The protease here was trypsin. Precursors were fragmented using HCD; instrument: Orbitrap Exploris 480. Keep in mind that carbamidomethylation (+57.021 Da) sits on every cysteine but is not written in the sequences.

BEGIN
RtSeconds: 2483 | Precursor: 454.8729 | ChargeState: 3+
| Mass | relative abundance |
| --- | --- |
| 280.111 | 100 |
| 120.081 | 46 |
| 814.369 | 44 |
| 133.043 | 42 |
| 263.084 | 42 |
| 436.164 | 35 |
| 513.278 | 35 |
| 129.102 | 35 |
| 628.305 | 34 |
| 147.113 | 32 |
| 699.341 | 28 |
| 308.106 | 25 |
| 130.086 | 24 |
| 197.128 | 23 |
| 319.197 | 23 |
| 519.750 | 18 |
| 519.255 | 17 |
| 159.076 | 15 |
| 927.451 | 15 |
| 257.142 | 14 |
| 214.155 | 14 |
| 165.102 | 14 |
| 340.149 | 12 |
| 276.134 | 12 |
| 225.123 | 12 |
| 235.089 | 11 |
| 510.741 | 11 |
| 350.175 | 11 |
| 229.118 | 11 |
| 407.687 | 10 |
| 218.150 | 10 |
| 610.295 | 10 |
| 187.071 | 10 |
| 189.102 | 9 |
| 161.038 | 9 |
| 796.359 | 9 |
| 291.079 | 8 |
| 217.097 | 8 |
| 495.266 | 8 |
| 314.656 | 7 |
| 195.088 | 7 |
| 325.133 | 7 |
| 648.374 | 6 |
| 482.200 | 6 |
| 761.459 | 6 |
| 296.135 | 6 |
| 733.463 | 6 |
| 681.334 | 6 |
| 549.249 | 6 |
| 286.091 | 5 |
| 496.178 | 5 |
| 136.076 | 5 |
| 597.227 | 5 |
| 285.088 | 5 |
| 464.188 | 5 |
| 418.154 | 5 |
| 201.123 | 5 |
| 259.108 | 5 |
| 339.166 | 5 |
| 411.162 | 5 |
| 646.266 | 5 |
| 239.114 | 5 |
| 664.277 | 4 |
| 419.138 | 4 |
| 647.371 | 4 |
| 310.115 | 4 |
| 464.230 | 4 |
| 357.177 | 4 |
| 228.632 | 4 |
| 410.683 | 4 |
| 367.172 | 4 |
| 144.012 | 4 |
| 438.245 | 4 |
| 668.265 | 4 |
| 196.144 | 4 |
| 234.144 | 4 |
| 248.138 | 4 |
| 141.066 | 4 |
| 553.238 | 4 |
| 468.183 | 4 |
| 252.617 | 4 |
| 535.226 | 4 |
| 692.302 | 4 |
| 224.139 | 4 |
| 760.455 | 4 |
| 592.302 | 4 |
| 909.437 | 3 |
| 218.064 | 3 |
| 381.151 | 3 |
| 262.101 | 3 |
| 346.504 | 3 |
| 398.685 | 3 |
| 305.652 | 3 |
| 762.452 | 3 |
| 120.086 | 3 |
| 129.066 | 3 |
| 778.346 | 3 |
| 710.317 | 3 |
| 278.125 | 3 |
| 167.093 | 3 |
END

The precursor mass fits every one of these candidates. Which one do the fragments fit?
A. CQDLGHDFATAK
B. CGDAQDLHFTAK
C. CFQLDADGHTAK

CFQLDADGHTAK, listed as C.

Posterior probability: 99%
Peak annotations:
* 120.08 = immonium F
* 129.10 = y1-H2O
* 130.09 = y1-NH3
* 133.04 = a1
* 147.11 = y1
* 159.08 = int. DA-CO
* 167.09 = int. GH-CO
* 187.07 = int. DA
* 195.09 = int. GH
* 201.12 = y2-NH3
* 218.15 = y2
* 228.63 = y4(2+)
* 229.12 = int. LD
* 239.11 = int. HT
* 248.14 = y5-H2O(2+)
* 257.14 = y5(2+)
* 276.13 = int. FQ
* 278.13 = int. GHT-H2O
* 280.11 = a2
* 296.14 = int. GHT
* 305.65 = y6-H2O(2+)
* 308.11 = b2
* 310.12 = int. DGH
* 314.66 = y6(2+)
* 319.20 = y3
* 350.18 = y7(2+)
* 357.18 = int. QLD
* 367.17 = int. GHTA
* 381.15 = int. ADGH
* 398.69 = y8-H2O(2+)
* 407.69 = y8(2+)
* 411.16 = int. DGHT
* 418.15 = b3-H2O
* 419.14 = b3-NH3
* 436.16 = b3
* 438.25 = y4-H2O
* 464.23 = y9(2+)
* 495.27 = y5-H2O
* 513.28 = y5
* 519.26 = y10-H2O(2+)
* 519.75 = y10-NH3(2+)
* 549.25 = b4
* 610.30 = y6-H2O
* 628.31 = y6
* 646.27 = b5-H2O
* 664.28 = b5
* 681.33 = y7-H2O
* 699.34 = y7
* 796.36 = y8-H2O
* 814.37 = y8
* 909.44 = y9-H2O
* 927.45 = y9